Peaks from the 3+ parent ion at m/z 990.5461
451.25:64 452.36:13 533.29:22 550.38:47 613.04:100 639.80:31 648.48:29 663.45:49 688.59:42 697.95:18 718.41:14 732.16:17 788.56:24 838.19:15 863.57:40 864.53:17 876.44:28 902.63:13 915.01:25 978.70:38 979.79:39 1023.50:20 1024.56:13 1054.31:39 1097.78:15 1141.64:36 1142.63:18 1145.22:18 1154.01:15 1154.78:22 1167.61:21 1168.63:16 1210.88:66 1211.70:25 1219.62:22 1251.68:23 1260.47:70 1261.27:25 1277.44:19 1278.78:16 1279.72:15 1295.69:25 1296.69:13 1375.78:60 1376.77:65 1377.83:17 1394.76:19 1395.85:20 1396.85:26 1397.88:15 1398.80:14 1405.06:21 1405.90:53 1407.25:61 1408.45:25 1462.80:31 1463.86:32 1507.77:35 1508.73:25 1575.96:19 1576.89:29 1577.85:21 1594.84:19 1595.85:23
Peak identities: no assignments
ID: no reliable match
Measured neutral mass: 2968.616 Da

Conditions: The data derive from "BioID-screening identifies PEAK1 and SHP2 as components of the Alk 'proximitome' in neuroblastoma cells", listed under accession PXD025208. Source species: Homo sapiens. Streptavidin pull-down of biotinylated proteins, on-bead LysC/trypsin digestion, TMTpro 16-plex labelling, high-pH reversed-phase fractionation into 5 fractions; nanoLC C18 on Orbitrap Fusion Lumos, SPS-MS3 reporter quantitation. Sample details: strain: neuroblastoma cell line expressing inducible ALK-BirA*; material: cells; extract: streptavidin pull-down of biotinylated proteins. Peptides were produced with trypsin as the protease. Acquisition: CID on Orbitrap Fusion Lumos. Low-resolution MS/MS; allow 0.5 m/z on fragment masses.